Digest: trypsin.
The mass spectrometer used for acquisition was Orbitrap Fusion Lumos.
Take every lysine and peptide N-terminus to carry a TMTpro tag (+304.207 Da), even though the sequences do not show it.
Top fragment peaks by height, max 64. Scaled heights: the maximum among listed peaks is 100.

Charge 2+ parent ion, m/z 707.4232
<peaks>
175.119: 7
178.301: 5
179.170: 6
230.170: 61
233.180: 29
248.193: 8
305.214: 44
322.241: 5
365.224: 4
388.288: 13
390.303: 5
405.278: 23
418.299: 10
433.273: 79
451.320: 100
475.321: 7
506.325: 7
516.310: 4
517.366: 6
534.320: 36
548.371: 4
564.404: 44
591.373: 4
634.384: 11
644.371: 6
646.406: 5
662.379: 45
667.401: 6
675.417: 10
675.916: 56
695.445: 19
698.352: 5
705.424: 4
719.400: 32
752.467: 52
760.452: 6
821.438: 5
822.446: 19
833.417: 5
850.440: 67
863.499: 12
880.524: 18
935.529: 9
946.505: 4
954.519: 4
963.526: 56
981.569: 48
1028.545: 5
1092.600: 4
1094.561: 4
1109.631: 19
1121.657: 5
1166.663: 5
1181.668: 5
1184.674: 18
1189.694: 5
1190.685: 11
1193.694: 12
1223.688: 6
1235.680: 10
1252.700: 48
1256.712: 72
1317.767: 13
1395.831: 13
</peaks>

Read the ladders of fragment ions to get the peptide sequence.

Precursor record: m/z 707.4232 | charge 2+ | neutral mass 1412.832 Da.

From the C-terminus, the y series, with water plus one proton (19.018) as its origin:
y1 451.320: +432.302 = K(+304.21)
y2 564.404: +113.084 = L/I
y3 695.445: +131.041 = M
y4 752.467: +57.022 = G
y5 880.524: +128.057 = Q
y6 981.569: +101.045 = T
The whole peptide (MH+) lies 432.27 above the last y ion, matching Q with the terminal +304.21

The b ladder begins at 1.007 (a proton) and is read from the N-terminus:
b1 433.273: +432.266 = Q with the terminal +304.21
b2 534.320: +101.047 = T
b3 662.379: +128.059 = Q
b4 719.400: +57.021 = G
b5 850.440: +131.040 = M
b6 963.526: +113.086 = L/I
Beyond the last b ion, up to the whole peptide (MH+, less water): 432.30 = K(+304.21)

We match the spectrum to QTQGMIK, calculated mass 1412.831 Da. The steps do not tell L from I, so the letters chosen there are not shown by the ladders.

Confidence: very high
Ion assignments:
* 305.214 = cleaved tag
* 405.278 = a1+
* 433.273 = b1+
* 451.320 = y1+
* 506.325 = a2+
* 516.310 = b2-H2O+
* 534.320 = b2+
* 564.404 = y2+
* 634.384 = a3+
* 644.371 = b3-H2O+
* 662.379 = b3+
* 695.445 = y3+
* 719.400 = b4+
* 752.467 = y4+
* 822.446 = a5+
* 833.417 = b5-NH3+
* 850.440 = b5+
* 863.499 = y5-NH3+
* 880.524 = y5+
* 935.529 = a6+
* 946.505 = b6-NH3+
* 963.526 = b6+
* 981.569 = y6+